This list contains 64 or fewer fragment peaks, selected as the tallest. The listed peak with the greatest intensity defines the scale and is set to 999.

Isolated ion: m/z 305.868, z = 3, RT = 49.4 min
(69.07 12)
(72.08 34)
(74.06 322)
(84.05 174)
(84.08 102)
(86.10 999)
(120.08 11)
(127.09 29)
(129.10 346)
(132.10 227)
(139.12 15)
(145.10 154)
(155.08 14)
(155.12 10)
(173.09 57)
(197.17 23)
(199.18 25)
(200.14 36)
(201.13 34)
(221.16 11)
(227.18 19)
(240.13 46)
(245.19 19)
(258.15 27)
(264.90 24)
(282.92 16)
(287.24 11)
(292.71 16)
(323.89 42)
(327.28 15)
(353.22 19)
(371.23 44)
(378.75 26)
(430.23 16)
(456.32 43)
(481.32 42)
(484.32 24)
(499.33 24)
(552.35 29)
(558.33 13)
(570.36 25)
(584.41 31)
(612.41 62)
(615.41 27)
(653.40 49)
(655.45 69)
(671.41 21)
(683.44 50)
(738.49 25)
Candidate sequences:
1. TAKEKLLL	99%
PTMs: none | Monoisotopic mass: 914.5801 Da | Share of listed intensity explained: 69% | Cleavages seen: 6 of 7 | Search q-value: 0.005 | Source protein: Plectin (PLEC, Q15149) | Location: 296-303 | Protein's organism: Homo sapiens | Residues whose order the peaks leave open: T1-A2
Matched peaks:
86.10: L/I immonium
74.06: a1
132.10: y1
84.05: E-18 immonium
145.10: a2
84.08: K-17 immonium
173.09: b2
653.40: b6-18
240.13: int(KE-18)
371.23: int(EKL)
200.14: int(AK)
258.15: int(KE)
615.41: y5
484.32: int(EKLL)
499.33: int(KEKL)
671.41: b6
227.18: y2-18
245.19: y2
353.22: int(EKL-18)
430.23: b4
155.08: b2-18
558.33: b5

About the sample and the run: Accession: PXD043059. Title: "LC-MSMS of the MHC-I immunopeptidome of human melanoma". Origin (species): Homo sapiens. The sample: extract: MHC class I immunoprecipitated peptides. Data were acquired on peptides that had not been treated with a protease. Instrument of acquisition: orbitrap.